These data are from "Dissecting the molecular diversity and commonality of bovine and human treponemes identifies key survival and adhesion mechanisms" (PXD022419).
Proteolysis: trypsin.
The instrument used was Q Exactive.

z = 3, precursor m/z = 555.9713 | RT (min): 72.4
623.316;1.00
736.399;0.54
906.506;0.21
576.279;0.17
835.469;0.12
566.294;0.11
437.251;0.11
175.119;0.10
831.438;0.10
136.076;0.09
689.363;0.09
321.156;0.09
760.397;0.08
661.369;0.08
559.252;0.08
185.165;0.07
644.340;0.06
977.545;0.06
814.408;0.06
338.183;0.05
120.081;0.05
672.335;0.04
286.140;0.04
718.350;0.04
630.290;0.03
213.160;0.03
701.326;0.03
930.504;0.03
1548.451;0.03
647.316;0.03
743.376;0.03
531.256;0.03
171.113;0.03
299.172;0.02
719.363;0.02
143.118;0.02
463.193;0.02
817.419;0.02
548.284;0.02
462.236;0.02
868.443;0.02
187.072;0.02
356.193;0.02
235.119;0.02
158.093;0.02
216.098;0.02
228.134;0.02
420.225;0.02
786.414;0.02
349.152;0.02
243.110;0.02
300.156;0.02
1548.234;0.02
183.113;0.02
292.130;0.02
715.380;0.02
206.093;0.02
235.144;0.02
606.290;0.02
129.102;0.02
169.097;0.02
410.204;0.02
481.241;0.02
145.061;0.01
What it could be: {"IGYQNIAAVIGEVYR": "99%"}
Elemental formula: C76H120N20O22
Share of listed intensity explained: 86%
From protein: Cysteine desulfurase (sufS, A0AAE6M9D0)
Location: 287-301
Precursor neutral mass: 1664.892 Da
Interpreted peaks: 136.076 = imm(Y) | 143.118 = a2+ | 158.093 = y1-NH3+ | 171.113 = b2+ | 175.119 = y1+ | 185.165 = internal-VI-CO | 187.072 = internal-GE | 213.160 = internal-VI | 228.134 = internal-NI | 243.110 = internal-QN | 286.140 = internal-GEV | 292.130 = internal-YQ | 299.172 = internal-NIA | 300.156 = internal-IGE | 321.156 = y2-NH3+ | 338.183 = y2+ | 349.152 = internal-GYQ | 356.193 = internal-QNI | 420.225 = y3-NH3+ | 437.251 = y3+ | 462.236 = b4+ | 463.193 = internal-GYQN | 548.284 = y4-H2O+ | 559.252 = b5-NH3+ | 566.294 = y4+ | 576.279 = b5+ | 606.290 = y5-NH3+ | 623.316 = y5+ | 661.369 = a6+ | 672.335 = b6-NH3+ | 689.363 = b6+ | 736.399 = y6+ | 743.376 = b7-NH3+ | 760.397 = b7+ | 814.408 = b8-NH3+ | 831.438 = b8+ | 835.469 = y7+ | 906.506 = y8+ | 930.504 = b9+ | 977.545 = y9+